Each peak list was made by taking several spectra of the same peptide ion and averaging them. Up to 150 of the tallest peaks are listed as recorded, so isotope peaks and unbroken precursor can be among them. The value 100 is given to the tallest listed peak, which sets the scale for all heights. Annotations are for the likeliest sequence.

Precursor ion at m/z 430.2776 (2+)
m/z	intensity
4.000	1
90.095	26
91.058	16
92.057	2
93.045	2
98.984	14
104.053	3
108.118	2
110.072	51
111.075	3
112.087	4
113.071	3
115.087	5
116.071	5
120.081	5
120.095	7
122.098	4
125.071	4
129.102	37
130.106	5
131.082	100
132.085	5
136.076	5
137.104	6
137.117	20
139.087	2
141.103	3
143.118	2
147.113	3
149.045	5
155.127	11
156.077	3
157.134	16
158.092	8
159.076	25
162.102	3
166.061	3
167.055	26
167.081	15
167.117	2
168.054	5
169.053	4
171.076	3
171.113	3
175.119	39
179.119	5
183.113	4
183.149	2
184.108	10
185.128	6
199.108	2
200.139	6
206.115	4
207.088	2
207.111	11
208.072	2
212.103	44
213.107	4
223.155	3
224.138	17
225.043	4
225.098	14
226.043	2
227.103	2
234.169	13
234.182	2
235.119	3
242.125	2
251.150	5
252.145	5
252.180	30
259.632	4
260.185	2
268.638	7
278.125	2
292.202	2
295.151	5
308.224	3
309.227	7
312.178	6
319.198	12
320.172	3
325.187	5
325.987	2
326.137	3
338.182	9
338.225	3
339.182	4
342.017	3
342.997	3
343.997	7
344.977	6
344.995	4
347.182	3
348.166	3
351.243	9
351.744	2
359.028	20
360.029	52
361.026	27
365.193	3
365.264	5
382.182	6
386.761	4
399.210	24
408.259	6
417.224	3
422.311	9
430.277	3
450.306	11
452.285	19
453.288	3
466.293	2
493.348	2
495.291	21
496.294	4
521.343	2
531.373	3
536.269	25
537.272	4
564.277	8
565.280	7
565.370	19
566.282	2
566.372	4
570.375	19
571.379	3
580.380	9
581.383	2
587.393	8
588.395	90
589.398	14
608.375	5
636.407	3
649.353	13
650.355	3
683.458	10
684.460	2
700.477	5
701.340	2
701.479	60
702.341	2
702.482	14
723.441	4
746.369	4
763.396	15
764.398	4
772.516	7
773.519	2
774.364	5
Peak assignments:
  131.082 a2
  132.085 a2 iso1
  137.117 y1-H2O
  155.127 y1
  159.076 b2
  234.169 y2-H2O
  252.180 y2
  351.243 y6²⁺
  351.744 y6²⁺ iso1
  365.264 y3
  386.761 y7²⁺
  408.259 internal-AIGR(+10.01)
  430.277 parent²⁺
  450.306 internal-IGR(+10.01)L
  495.291 b5
  496.294 b5 iso1
  531.373 y4
  580.380 a6
  581.383 a6 iso1
  588.395 y5
  589.398 y5 iso1
  608.375 b6
  701.479 y6
  702.482 y6 iso1
  772.516 y7
  773.519 y7 iso1
Best hit: SAIGR(+10.01)LPK(+8.01)
Estimated probability: 99%
Lower-ranked matches: n/a
Molecular formula: C25[13C]12H68N6[15N]6O10; Calculated monoisotopic mass: 858.5406 Da; Cleavages seen: 7 of 7; From protein: Large ribosomal subunit protein uL30 (rpmD, P0AG51); Position in protein: 12-19; Order not shown by the fragments: none

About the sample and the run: Sample from Escherichia coli. Ion dissociation was performed by HCD.